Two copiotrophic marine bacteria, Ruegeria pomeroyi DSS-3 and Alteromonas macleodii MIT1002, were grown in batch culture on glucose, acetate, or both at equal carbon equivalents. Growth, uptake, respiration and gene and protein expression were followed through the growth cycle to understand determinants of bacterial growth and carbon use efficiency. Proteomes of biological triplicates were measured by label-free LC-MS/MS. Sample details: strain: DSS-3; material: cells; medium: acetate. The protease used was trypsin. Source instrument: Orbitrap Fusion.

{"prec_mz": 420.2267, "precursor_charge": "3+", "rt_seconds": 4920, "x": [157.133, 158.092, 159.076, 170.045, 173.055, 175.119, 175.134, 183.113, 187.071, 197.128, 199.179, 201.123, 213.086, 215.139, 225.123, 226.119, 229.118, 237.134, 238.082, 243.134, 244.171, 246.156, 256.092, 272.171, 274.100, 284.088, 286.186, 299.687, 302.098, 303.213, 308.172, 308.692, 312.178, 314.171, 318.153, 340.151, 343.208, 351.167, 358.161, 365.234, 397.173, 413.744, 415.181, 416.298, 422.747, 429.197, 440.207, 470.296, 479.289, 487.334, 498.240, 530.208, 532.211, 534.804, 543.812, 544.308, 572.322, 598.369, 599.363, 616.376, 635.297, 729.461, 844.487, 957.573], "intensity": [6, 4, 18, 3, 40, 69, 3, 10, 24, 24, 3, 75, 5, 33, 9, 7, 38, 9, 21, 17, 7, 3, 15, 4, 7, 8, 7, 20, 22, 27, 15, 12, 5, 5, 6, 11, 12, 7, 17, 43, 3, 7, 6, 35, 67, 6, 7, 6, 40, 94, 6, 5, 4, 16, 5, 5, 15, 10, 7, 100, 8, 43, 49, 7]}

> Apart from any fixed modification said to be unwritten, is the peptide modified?
Yes, list deamidation on N1.

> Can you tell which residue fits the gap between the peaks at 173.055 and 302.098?
The match is glutamate (E): gap 129.043, residue mass 129.043.

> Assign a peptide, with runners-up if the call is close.
N[+0.9840]GELDLEALKR
Certainty: 99%

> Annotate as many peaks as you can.
ion	m/z
y1-NH3	158.092
int. GE-CO	159.076
b2	173.055
y1	175.119
int. GE	187.071
int. LD-CO	201.123
int. EL-CO	215.139
int. EL-H2O	225.123
int. LD	229.118
int. EL	243.134
y4++	244.171
a3	274.100
b3-H2O	284.088
y2-NH3	286.186
y5-H2O++	299.687
b3	302.098
y2	303.213
y5++	308.692
int. LEA	314.171
int. ELD-H2O	340.151
int. ELD	358.161
y6++	365.234
b4-H2O	397.173
y7-H2O++	413.744
b4	415.181
y3	416.298
y7++	422.747
int. DLEA	429.197
y8++	479.289
y4	487.334
b5	530.208
y9-H2O++	534.804
y9++	543.812
y10++	572.322
y5-H2O	598.369
y5	616.376
y6	729.461
y7	844.487
y8	957.573

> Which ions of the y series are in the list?
y1, y2, y3, y4, y5, y6, y7, y8, y9 and y10.

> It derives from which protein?
4-hydroxy-tetrahydrodipicolinate synthase (dapA, Q5LMK7, Ruegeria pomeroyi), residues 15 to 25.

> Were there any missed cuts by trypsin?
1 in total, after K10.